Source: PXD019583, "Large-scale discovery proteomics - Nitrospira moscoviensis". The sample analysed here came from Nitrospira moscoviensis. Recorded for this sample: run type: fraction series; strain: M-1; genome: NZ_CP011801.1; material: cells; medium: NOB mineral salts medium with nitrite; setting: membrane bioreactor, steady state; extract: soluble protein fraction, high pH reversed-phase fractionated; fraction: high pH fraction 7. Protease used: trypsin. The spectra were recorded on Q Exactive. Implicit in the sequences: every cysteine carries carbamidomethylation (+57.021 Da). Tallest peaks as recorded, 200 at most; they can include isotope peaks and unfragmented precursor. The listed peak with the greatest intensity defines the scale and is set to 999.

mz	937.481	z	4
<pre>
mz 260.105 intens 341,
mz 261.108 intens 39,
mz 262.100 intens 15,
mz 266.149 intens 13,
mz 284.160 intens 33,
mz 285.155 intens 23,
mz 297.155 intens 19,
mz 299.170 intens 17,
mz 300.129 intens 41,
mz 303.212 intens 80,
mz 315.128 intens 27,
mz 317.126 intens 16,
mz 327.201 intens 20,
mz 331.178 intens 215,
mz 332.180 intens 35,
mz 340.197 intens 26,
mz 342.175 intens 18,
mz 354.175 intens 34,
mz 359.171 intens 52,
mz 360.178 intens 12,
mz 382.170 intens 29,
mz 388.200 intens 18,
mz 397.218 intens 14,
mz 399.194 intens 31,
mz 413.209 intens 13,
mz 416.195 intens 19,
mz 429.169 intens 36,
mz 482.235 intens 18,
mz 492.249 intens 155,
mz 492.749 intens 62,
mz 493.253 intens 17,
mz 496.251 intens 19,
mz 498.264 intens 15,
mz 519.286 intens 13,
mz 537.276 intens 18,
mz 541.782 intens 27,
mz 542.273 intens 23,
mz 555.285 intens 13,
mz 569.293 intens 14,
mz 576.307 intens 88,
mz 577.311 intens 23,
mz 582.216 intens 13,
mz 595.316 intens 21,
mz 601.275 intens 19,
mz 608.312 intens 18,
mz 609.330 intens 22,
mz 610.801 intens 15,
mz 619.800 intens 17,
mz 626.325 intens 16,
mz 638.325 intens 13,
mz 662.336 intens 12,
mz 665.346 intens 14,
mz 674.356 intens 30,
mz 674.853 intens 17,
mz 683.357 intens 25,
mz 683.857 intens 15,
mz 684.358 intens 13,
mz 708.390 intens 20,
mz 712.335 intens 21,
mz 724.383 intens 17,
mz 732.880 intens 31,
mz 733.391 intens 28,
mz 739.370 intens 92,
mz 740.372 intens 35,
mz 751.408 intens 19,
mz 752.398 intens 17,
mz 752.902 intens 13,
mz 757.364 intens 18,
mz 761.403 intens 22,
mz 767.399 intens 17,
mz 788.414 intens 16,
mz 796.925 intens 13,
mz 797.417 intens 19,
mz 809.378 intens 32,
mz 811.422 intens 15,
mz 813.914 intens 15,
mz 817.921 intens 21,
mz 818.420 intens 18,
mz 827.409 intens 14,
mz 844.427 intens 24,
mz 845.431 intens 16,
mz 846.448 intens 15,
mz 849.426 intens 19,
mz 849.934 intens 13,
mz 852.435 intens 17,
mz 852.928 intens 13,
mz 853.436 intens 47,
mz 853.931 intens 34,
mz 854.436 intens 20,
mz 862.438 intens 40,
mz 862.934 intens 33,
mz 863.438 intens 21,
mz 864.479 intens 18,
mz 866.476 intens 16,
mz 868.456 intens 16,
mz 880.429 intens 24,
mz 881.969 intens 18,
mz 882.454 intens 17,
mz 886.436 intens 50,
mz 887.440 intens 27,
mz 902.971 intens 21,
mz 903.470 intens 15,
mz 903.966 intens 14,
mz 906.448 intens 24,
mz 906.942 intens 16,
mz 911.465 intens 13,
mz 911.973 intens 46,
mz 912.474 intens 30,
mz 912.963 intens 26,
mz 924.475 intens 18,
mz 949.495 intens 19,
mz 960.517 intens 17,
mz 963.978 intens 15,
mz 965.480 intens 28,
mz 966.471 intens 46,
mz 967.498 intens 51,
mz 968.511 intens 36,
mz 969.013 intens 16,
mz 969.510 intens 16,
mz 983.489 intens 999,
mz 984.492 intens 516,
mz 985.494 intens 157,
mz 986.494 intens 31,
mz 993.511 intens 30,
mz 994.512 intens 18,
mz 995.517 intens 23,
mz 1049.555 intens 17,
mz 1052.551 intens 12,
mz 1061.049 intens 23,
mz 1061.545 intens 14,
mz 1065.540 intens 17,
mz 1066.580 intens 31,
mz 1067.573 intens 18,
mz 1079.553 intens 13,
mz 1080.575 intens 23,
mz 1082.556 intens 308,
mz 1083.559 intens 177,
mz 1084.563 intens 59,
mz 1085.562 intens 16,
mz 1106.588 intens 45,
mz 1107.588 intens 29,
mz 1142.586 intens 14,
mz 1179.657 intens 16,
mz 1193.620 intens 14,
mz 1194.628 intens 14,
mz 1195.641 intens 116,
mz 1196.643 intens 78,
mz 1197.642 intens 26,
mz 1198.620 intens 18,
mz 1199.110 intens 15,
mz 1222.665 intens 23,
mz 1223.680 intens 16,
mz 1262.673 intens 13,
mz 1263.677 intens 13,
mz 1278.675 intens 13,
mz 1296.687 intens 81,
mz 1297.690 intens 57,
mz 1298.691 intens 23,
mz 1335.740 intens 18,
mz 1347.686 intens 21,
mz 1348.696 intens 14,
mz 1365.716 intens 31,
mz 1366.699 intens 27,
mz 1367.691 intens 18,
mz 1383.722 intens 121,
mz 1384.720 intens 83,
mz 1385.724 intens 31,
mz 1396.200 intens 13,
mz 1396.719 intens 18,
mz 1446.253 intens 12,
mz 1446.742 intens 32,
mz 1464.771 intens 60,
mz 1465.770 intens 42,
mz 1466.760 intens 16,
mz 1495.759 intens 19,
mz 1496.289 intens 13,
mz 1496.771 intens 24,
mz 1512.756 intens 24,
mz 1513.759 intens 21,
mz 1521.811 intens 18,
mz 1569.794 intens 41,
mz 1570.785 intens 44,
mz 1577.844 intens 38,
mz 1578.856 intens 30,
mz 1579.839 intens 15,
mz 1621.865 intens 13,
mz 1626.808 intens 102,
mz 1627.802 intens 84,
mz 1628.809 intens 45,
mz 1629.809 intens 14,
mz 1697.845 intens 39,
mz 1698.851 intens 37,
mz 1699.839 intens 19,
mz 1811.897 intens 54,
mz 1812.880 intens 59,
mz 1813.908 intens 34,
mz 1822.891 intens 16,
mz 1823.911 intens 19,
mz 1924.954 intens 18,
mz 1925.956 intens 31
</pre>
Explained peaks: b3+ (260.105) | b3+ isotope (261.108) | internal QGV (285.155) | internal INA (299.170) | internal GGQG (300.129) | y2+ (303.212) | internal AGGE (315.128) | internal VIN (327.201) | a4+ (331.178) | a4+ isotope (332.180) | internal VGGQ (342.175) | b4+ (359.171) | a5+ (388.200) | b5+ (416.195) | y8++ (492.249) | y8++ isotope (492.749) | y8++ 2nd isotope (493.253) | y4+ (519.286) | y9++ (541.782) | y5+ (576.307) | y5+ isotope (577.311) | b7+ (601.275) | b14++ (619.800) | y12-H2O++ (683.357) | y12-H2O++ isotope (683.857) | y12-H2O++ 2nd isotope (684.358) | b16++ (732.880) | y6+ (739.370) | y6+ isotope (740.372) | b9+ (757.364) | b17-H2O++ (767.399) | y15++ (813.914) | b18-H2O++ (817.921) | b18-H2O++ isotope (818.420) | y16++ (849.426) | y16++ isotope (849.934) | b19-H2O++ (853.436) | b19-H2O++ isotope (853.931) | b19-H2O++ 2nd isotope (854.436) | b19++ (862.438) | b19++ isotope (862.934) | b19++ 2nd isotope (863.438) | y7+ (886.436) | y7+ isotope (887.440) | b20-H2O++ (902.971) | b20-H2O++ isotope (903.470) | b20-H2O++ 2nd isotope (903.966) | y17++ (906.448) | y17++ isotope (906.942) | b20++ (911.973) | b20++ isotope (912.474) | y8-H2O+ (965.480) | y8-NH3+ (966.471) | y8+ (983.489) | y8+ isotope (984.492) | y8+ 2nd isotope (985.494) | y8+ 3rd isotope (986.494) | y31+++ (1049.555) | b23-NH3++ (1052.551) | b23++ (1061.049) | b23++ isotope (1061.545) | y9-NH3+ (1065.540) | y9+ (1082.556) | y9+ isotope (1083.559) | y9+ 2nd isotope (1084.563) | y9+ 3rd isotope (1085.562) | y10+ (1195.641) | y10+ isotope (1196.643) | y10+ 2nd isotope (1197.642) | y23++ (1198.620) | y11-H2O+ (1278.675) | y11+ (1296.687) | y11+ isotope (1297.690) | y11+ 2nd isotope (1298.691) | y12-H2O+ (1365.716) | y12-NH3+ (1366.699) | y12-NH3+ isotope (1367.691) | y12+ (1383.722) | y12+ isotope (1384.720) | y12+ 2nd isotope (1385.724) | y28++ (1446.253) | b16-H2O+ (1446.742) | b16+ (1464.771) | b16+ isotope (1465.770) | y29++ (1495.759) | y13+ (1512.756) | y13+ isotope (1513.759) | y14+ (1569.794) | y14+ isotope (1570.785) | y15+ (1626.808) | y15+ isotope (1627.802) | y15+ 2nd isotope (1628.809) | y15+ 3rd isotope (1629.809) | y16+ (1697.845) | y16+ isotope (1698.851) | y17+ (1811.897) | y18+ (1924.954) | y18+ isotope (1925.956)
Match: MAGVGGQGVVTGSHILSTAVINAGGESTIVPFYGSEKR - confident
Theoretical neutral mass: 3745.9098 Da
Share of listed intensity explained: 74%
Observed mass: 3745.895 Da
Order not fixed by the main ion series: M1-G3, G6-Q7, G8-V9, T11-H14, S17-A19, S35-E36, K37-R38